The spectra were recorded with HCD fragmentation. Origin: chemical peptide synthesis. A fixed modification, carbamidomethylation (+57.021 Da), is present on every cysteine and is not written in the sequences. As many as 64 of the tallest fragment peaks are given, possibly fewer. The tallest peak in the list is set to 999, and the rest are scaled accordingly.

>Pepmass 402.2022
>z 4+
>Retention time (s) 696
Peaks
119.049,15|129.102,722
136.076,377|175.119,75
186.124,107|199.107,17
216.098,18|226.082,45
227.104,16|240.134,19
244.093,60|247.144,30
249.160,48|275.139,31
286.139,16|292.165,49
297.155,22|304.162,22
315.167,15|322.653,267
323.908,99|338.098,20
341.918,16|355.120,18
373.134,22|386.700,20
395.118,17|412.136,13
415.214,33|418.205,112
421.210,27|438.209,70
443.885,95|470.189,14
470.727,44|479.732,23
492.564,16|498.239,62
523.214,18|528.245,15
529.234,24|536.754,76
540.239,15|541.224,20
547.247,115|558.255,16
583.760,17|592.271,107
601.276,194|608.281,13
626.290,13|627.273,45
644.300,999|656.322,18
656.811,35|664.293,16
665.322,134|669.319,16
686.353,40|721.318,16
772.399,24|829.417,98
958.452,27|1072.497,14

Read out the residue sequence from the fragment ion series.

Precursor m/z 402.2022, charge 4+, neutral mass 1604.780 Da.

y series, C-terminal end first, starting from the mass of water plus a proton (19.018):
y1 175.119: +156.101 = R
y2 304.162: +129.043 = E
y3 418.205: +114.043 = N
y4 547.247: +129.042 = E
y5 644.300: +97.053 = P
y6 772.399: +128.099 = K
y7 829.417: +57.018 = G
y8 958.452: +129.035 = E
y9 1072.497: +114.045 = N
From the last y ion to the whole peptide (MH+): 533.29 = a gap of unknown composition

Sequence with mass gaps: (533.29 Da)NEGKPENER.

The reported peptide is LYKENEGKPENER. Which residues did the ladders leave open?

533.29: LYKE, 533.285 by calculation
The whole peptide comes to 1604.779 Da, against 1604.780 measured.

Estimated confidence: very high, 99%
Marked peaks:
m/z 644.300: y5
m/z 136.076: Y immonium
m/z 322.653: y5²⁺
m/z 601.276: y10²⁺
m/z 665.322: y11²⁺
m/z 547.247: y4
m/z 418.205: y3
m/z 186.124: internal-GK
m/z 592.271: y10-H2O²⁺
m/z 829.417: y7
m/z 443.885: y11³⁺
m/z 536.754: y9²⁺
m/z 175.119: y1
m/z 498.239: y12³⁺
m/z 244.093: internal-EN
m/z 292.165: internal-YK
m/z 249.160: a2
m/z 226.082: internal-EN-H2O
m/z 627.273: y5-NH3
m/z 470.727: y8-H2O²⁺
m/z 656.811: y11-NH3²⁺
m/z 415.214: y7²⁺
m/z 421.210: internal-YKE
m/z 958.452: y8
m/z 529.234: y4-H2O
m/z 772.399: y6
m/z 479.732: y8²⁺
m/z 373.134: internal-ENE
m/z 297.155: internal-EGK-H2O
m/z 304.162: y2
m/z 386.700: y6²⁺
m/z 216.098: internal-EN-CO
m/z 656.322: y11-H2O²⁺
m/z 199.107: internal-PE-CO
m/z 227.104: internal-PE
m/z 528.245: y9-NH3²⁺
m/z 315.167: internal-EGK
m/z 1072.497: y9
m/z 470.189: internal-PENE
m/z 626.290: y5-H2O